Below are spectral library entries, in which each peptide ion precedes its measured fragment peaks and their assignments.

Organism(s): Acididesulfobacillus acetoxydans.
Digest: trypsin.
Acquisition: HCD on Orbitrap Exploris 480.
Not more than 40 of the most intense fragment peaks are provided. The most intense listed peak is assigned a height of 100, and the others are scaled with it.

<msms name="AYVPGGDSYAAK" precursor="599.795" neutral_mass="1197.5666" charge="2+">
<data>
<p mz="110.072" ab="6"/>
<p mz="129.103" ab="69" label="y1-18"/>
<p mz="130.087" ab="10" label="y1-17"/>
<p mz="136.076" ab="13" label="imm(Y)"/>
<p mz="147.113" ab="13" label="y1"/>
<p mz="175.108" ab="5"/>
<p mz="203.105" ab="6"/>
<p mz="207.114" ab="60" label="a2"/>
<p mz="230.152" ab="6"/>
<p mz="235.109" ab="84" label="b2"/>
<p mz="327.132" ab="12" label="int(PGGD)"/>
<p mz="334.180" ab="8" label="b3"/>
<p mz="388.220" ab="6"/>
<p mz="391.198" ab="16"/>
<p mz="406.756" ab="5"/>
<p mz="433.208" ab="71" label="y9^2"/>
<p mz="470.702" ab="7"/>
<p mz="488.322" ab="7"/>
<p mz="499.314" ab="61"/>
<p mz="539.286" ab="8" label="y5"/>
<p mz="542.788" ab="11"/>
<p mz="549.837" ab="8"/>
<p mz="569.342" ab="8"/>
<p mz="591.350" ab="5"/>
<p mz="591.841" ab="5"/>
<p mz="620.270" ab="5"/>
<p mz="648.264" ab="8"/>
<p mz="655.306" ab="5"/>
<p mz="711.333" ab="6" label="y7"/>
<p mz="712.337" ab="10"/>
<p mz="719.293" ab="9"/>
<p mz="768.357" ab="27" label="y8"/>
<p mz="781.375" ab="9"/>
<p mz="812.502" ab="31"/>
<p mz="848.404" ab="5"/>
<p mz="865.410" ab="100" label="y9"/>
<p mz="869.525" ab="99"/>
<p mz="883.383" ab="6"/>
<p mz="964.482" ab="5" label="y10"/>
<p mz="997.616" ab="18"/>
</data>
</msms>
Assignment confidence: almost certain, 99%

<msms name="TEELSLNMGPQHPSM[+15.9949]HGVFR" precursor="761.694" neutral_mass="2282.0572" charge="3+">
<data>
<p mz="129.103" ab="49"/>
<p mz="150.644" ab="19"/>
<p mz="175.121" ab="42" label="y1"/>
<p mz="203.104" ab="52" label="a2"/>
<p mz="231.099" ab="100" label="b2"/>
<p mz="360.142" ab="85" label="b3"/>
<p mz="445.215" ab="36"/>
<p mz="544.284" ab="32"/>
<p mz="615.329" ab="27" label="y5"/>
<p mz="654.829" ab="32" label="y11^2"/>
<p mz="655.322" ab="20" label="b6-18"/>
<p mz="676.102" ab="20"/>
<p mz="683.323" ab="23" label="y12^2"/>
<p mz="683.836" ab="34"/>
<p mz="704.693" ab="29"/>
<p mz="712.717" ab="35"/>
<p mz="743.425" ab="23"/>
<p mz="748.860" ab="42" label="y13^2"/>
<p mz="755.401" ab="22"/>
<p mz="755.738" ab="47"/>
<p mz="759.255" ab="20"/>
<p mz="774.371" ab="27"/>
<p mz="805.875" ab="56" label="y14^2"/>
<p mz="830.441" ab="22"/>
<p mz="862.423" ab="45" label="y15^2"/>
<p mz="873.943" ab="41"/>
<p mz="882.474" ab="36"/>
<p mz="901.138" ab="40"/>
<p mz="905.923" ab="89" label="y16^2"/>
<p mz="906.441" ab="68"/>
<p mz="930.464" ab="33"/>
<p mz="946.458" ab="59" label="y8"/>
<p mz="955.477" ab="42"/>
<p mz="962.478" ab="47" label="y17^2"/>
<p mz="995.477" ab="27"/>
<p mz="1019.027" ab="45"/>
<p mz="1019.508" ab="24"/>
<p mz="1026.999" ab="45" label="y18^2"/>
<p mz="1077.516" ab="23"/>
<p mz="1567.786" ab="19"/>
</data>
</msms>
Assignment confidence: almost certain, 98%